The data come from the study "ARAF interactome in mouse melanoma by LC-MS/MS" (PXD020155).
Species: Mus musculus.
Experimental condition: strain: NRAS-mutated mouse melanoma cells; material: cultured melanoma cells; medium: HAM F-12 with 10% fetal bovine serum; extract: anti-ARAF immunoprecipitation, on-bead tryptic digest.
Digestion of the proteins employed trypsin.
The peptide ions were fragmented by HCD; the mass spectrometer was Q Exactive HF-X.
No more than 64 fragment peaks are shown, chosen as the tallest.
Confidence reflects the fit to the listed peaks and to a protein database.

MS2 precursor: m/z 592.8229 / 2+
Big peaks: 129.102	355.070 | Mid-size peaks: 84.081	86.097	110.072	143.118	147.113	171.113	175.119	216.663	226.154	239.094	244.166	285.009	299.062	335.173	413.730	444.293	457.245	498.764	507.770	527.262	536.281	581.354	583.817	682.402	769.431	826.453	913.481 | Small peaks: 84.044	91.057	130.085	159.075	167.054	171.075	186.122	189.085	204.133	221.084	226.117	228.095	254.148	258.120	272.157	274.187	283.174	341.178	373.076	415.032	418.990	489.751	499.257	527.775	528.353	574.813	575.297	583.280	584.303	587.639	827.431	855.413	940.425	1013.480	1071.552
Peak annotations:
y1 175.119
y2 274.187
y4 444.293
y5 581.354
y6 682.402
y7 769.431
y8 826.453
y8++ 413.730
y9 913.481
y9++ 457.245
y10++ 507.770
y11 1071.552
y11++ 536.281
b2 171.113
b3 272.157
y10-H2O++ 498.764
y10-NH3++ 499.257
b3-H2O 254.148
b4-H2O 341.178
a2 143.118
a3 244.166
prec-H2O++ 583.817
prec-NH3++ 584.303
internal GT 159.075
internal TS-H2O 171.075
internal TS 189.085
L/I immonium 86.097
H immonium 110.072
ID: LGTSGSTHGLVR
Estimated confidence: very strong, 99%
Formula: C49H85N17O17
Calculated mass: 1183.6309 Da
Precursor error: +0.3 ppm
Matched intensity: 49%
Backbone bonds with an ion: 10 of 11
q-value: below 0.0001
From protein: Trinucleotide repeat-containing gene 6C protein (Tnrc6c, Q3UHC0)
Location: 1616-1627
Protein's organism: Mus musculus
Neutral mass: 1183.631 Da
Order not shown by the fragments: G9-L10